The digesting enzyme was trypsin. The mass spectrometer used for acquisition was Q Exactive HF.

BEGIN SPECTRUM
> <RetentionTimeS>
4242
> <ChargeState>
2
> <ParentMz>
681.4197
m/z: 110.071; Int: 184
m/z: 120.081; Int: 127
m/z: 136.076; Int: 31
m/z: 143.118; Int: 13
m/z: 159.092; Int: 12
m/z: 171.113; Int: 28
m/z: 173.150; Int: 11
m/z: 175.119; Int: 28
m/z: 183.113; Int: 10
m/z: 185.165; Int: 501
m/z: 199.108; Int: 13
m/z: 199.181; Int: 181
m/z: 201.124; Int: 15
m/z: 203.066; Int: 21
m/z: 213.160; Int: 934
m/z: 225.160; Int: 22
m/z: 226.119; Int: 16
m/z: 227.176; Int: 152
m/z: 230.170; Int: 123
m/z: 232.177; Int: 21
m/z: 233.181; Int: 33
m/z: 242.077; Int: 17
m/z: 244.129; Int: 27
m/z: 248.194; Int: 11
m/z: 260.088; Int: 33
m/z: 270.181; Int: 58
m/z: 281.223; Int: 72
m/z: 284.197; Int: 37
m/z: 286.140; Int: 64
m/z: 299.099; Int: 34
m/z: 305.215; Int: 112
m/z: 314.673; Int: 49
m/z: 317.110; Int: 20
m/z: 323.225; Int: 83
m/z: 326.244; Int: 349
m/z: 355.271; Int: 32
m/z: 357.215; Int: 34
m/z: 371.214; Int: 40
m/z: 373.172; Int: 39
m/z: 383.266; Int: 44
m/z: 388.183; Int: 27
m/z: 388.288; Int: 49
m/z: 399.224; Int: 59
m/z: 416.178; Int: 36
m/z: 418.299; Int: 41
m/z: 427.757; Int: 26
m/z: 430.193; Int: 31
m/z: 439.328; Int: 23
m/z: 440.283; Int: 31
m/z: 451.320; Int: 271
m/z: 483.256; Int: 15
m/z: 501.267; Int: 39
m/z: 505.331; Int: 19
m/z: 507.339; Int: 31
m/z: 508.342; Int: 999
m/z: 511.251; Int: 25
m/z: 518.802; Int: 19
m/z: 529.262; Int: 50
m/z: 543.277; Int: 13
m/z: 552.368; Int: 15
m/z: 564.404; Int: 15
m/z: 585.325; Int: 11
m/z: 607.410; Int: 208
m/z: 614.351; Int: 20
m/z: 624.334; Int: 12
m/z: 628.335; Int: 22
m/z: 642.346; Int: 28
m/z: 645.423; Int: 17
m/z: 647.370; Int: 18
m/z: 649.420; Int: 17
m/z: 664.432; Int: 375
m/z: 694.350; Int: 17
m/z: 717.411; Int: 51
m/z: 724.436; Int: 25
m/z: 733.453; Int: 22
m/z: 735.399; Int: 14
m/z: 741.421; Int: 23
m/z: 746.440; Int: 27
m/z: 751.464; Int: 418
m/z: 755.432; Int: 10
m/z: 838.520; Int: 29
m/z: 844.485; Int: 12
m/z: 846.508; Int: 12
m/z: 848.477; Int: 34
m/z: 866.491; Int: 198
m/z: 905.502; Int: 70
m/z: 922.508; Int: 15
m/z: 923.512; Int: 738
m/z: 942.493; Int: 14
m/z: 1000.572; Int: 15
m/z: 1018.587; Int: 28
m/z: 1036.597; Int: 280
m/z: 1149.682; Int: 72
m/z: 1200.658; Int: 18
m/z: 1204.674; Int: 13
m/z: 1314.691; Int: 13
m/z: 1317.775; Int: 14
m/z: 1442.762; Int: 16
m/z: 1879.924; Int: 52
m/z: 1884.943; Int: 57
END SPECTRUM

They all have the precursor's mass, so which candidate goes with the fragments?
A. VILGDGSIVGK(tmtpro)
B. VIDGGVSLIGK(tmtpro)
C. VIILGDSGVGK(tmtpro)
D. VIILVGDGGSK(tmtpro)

The peptide is VIILGDSGVGK(tmtpro) (C).

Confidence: 99%
Ion assignments: {"internal LG-CO": 143.118, "internal LG": 171.113, "a2+": 185.165, "internal II-CO": 199.181, "internal DS": 203.066, "b2+": 213.160, "internal SGV-H2O": 226.119, "internal II": 227.176, "internal GDS-H2O": 242.077, "internal SGV": 244.129, "internal GDS": 260.088, "internal ILG": 284.197, "internal LGD": 286.140, "intact tag": 305.215, "internal GDSG": 317.110, "b3+": 326.244, "internal LGDS": 373.172, "internal ILGD": 399.224, "b4+": 439.328, "y1+": 451.320, "y2+": 508.342, "y8++": 518.802, "y3+": 607.410, "y4+": 664.432, "y5-H2O+": 733.453, "y5+": 751.464, "b8+": 755.432, "y6-H2O+": 848.477, "y6+": 866.491, "y7-H2O+": 905.502, "y7+": 923.512, "y8-H2O+": 1018.587, "y8+": 1036.597, "y9+": 1149.682}